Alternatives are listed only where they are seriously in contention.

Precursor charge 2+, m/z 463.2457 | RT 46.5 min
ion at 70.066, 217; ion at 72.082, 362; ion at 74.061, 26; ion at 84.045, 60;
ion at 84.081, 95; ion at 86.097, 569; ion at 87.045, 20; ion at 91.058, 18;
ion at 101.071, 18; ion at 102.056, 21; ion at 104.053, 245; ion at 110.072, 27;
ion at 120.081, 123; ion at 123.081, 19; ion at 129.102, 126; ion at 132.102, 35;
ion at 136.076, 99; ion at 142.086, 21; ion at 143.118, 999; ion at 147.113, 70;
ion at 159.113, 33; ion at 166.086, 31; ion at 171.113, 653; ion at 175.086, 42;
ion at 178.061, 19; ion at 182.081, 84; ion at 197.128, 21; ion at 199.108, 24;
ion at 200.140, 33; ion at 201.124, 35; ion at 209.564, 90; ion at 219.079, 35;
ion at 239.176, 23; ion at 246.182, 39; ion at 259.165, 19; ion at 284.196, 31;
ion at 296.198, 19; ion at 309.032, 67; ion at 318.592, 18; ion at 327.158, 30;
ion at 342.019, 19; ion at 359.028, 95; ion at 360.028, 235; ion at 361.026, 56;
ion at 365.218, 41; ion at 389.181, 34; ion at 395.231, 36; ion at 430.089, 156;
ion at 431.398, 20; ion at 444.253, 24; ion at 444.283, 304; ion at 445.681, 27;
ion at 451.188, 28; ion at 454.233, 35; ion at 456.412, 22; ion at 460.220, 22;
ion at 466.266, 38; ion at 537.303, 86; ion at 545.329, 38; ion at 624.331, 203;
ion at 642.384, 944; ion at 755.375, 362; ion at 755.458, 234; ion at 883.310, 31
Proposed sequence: AVMSATFAK
Probability correct: 99%
Also possible: -
Modified residues: none
Precursor mass error: +3.2 ppm
Intensity explained: 47%
Bond coverage: 6 of 8
Protein match: Cytoplasmic dynein 1 intermediate chain 2 (DYNC1I2, Q13409)
Neutral mass: 924.477 Da
Ions assigned: imm. V at 72.08 | imm. T at 74.06 | imm. K-NH3 at 84.08 | imm. M at 104.05 | imm. F at 120.08 | y1-H2O at 129.10 | a2 at 143.12 | y1 at 147.11 | b2 at 171.11 | y2-H2O at 200.14 | y2-NH3 at 201.12 | internal-MS at 219.08 | y3 at 365.22 | b4 at 389.18 | b5 at 460.22 | y4 at 466.27 | y5 at 537.30 | y6 at 624.33 | y7 at 755.38
Probable co-eluting peptide: AVLPTPVTK, charge 2, m/z 463.29; its peaks: b3 at 284.20 | y4 at 444.28 | y5 at 545.33 | y6 at 642.38

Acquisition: Material from Homo sapiens was analysed. Experimental condition: material: lung tumor tissue; clinical group: non-small cell lung carcinoma; extract: MHC class I immunoprecipitation (W6/32), eluted peptides. No protease step here; the peptides were measured undigested. The instrument in this experiment was orbitrap.